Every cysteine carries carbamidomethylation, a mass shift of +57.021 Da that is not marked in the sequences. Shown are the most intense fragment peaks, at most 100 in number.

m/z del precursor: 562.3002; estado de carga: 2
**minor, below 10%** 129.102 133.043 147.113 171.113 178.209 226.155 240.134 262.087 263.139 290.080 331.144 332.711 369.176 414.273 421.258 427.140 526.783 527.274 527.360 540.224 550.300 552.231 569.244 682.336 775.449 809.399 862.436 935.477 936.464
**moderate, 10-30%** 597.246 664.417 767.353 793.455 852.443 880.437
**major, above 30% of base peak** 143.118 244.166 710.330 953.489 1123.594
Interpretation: AVCEHLGLPK 99%
Modified residues: only the fixed ones | Formula: C49H82N14O14S | Theoretical neutral mass: 1122.5856 Da | Explained intensity: 96% | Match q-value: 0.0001 | Precursor neutral mass: 1122.586 Da | Order taken from the database: none
Peaks accounted for: y1-H2O (129.10); Imm-C(cam) (133.04); a2 (143.12); y1 (147.11); b2 (171.11); y2-H2O (226.16); y2 (244.17); internal-CE-CO (262.09); internal-CE (290.08); b3 (331.14); y6(2+) (332.71); y4 (414.27); internal-HLGL (421.26); internal-CEH (427.14); y9(2+) (526.78); y5 (527.36); internal-CEHL (540.22); b5 (597.25); y6 (664.42); a6 (682.34); b6 (710.33); b7 (767.35); y7-H2O (775.45); y7 (793.46); a8 (852.44); b8 (880.44); y8-H2O (935.48); y8-NH3 (936.46); y8 (953.49); parent (1123.59)

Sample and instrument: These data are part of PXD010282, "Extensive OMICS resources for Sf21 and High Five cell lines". Species in the dataset: Spodoptera frugiperda and Trichoplusia ni. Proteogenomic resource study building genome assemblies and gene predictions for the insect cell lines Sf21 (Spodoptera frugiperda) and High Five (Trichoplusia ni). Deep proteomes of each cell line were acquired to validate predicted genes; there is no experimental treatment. Sample conditions: strain: High Five; material: cells; extract: tryptic peptides, high pH reversed-phase prefractionated; method: MaxQuant Andromeda peak list, HCD FTMS. Peptides were produced with trypsin as the protease. Charge deconvolution was applied to those fragments whose charge was readable.